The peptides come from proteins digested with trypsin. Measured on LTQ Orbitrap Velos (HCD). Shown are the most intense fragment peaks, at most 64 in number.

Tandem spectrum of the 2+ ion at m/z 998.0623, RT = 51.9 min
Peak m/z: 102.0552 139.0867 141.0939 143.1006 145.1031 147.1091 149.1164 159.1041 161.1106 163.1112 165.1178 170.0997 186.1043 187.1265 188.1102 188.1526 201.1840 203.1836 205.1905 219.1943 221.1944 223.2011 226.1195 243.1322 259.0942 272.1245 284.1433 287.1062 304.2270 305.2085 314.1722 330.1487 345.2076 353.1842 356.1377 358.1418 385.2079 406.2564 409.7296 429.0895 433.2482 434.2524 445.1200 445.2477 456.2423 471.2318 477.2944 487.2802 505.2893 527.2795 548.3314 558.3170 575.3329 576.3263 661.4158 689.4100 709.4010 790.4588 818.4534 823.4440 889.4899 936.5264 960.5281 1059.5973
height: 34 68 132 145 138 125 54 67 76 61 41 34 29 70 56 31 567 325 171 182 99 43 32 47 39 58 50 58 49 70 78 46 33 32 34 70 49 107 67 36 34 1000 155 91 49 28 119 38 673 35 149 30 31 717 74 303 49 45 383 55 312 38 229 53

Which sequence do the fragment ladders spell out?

The precursor at m/z 998.0623, charge 2+, has a neutral mass of 1994.110 Da.

y series, C-terminal end first, starting from the mass of water plus a proton (19.018):
y 709.4010: +690.3832 = unidentified residues
y 823.4440: +114.0430 = N
y 936.5264: +113.0824 = L/I
MH+ - last y ion: 1058.59 = unidentified residues

b-ion ladder, read starting at the N-terminus, from a single proton (1.007):
b1 434.2524: +433.2451 = E with the terminal +304.21
b2 505.2893: +71.0369 = A
b3 576.3263: +71.0370 = A
b4 689.4100: +113.0837 = L/I
b5 818.4534: +129.0434 = E
b6 889.4899: +71.0365 = A
b7 960.5281: +71.0382 = A
b8 1059.5973: +99.0692 = V

Result: [iTRAQ8plex]-EAALEAAVLN[690.3832], incomplete where a mass is shown. L = Leu or Ile.

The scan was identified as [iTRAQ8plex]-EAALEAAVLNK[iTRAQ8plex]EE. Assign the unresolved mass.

- K[iTRAQ8plex]EE: calculated 690.386, observed 690.3832
The peptide's calculated mass is 1994.115 Da.

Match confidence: 99%
Peak identities:
  102.0552 imm E
  243.1322 int. LE
  259.0942 y2-H2O
  272.1245 int. EAA
  305.2085 tag ion
  314.1722 int. ALE
  385.2079 int. AALE
  406.2564 a1
  434.2524 b1
  477.2944 a2
  487.2802 b2-H2O
  505.2893 b2
  548.3314 a3
  558.3170 b3-H2O
  576.3263 b3
  661.4158 a4
  689.4100 b4
  709.4010 y3
  790.4588 a5
  818.4534 b5
  823.4440 y4
  889.4899 b6
  936.5264 y5
  960.5281 b7
  1059.5973 b8